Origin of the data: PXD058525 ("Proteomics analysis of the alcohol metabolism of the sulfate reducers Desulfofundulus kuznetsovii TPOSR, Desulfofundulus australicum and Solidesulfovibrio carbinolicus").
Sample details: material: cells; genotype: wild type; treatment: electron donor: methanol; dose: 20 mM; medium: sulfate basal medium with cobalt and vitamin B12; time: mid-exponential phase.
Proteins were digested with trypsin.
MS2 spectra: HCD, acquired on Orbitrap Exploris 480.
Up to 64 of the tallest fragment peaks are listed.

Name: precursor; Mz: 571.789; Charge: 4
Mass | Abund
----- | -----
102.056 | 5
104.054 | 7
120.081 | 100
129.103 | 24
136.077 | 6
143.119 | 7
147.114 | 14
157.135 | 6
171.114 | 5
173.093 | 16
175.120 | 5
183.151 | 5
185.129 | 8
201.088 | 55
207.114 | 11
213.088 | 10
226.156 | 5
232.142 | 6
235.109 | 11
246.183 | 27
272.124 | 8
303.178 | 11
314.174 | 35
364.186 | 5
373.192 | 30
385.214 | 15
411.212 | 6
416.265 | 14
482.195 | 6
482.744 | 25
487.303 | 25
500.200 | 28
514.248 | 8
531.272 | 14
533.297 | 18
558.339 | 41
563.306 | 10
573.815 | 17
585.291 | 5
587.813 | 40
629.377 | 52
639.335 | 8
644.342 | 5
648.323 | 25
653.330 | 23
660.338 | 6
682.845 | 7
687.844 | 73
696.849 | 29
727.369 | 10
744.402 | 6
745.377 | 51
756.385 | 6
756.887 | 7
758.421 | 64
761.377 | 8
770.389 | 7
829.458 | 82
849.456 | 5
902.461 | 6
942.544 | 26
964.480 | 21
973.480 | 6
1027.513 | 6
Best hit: AYIAHRHDPLMSFPDTADVK [99%]
Modified residues: none | Chemical formula: C102H154N28O30S | Bonds covered: 12 of 19 | From protein: Thiosulfate reductase (C3Y92_16355, A0A4P6HN92) | Position in protein: 390-409
Assignments: 147.114: y1 +K, 246.183: y2 +V, 533.297: y5 +TAD, 648.323: y6 +D, 745.377: y7 +P, 373.192: y7^2, 235.109: b2 +AY, 849.456: b7, 964.480: b8 +D, 482.744: b8^2, 531.272: b9^2 +P, 587.813: b10^2 +L, 653.330: b11^2 +M, 696.849: b12^2 +S, 770.389: b13^2 +F, 129.103: y1-18, 727.369: y7-18, 364.186: y7-18^2, 687.844: b12-18^2, 761.377: b13-18^2, 207.114: a2, 157.135: int. IA-28, 173.093: int. TA, 185.129: int. IA, 213.088: int. DP, 500.200: int. PDTAD, 104.054: imm(M), 120.081: imm(F), 136.077: imm(Y)
Probable co-eluting peptide: AEIAEAAALAGR [z=2] - 175.120: y1, 201.088: b2, 232.142: y2, 303.178: y3, 314.174: b3, 416.265: y4, 487.303: y5, 558.339: y6, 585.291: b6, 629.377: y7, 758.421: y8, 829.458: y9, 942.544: y10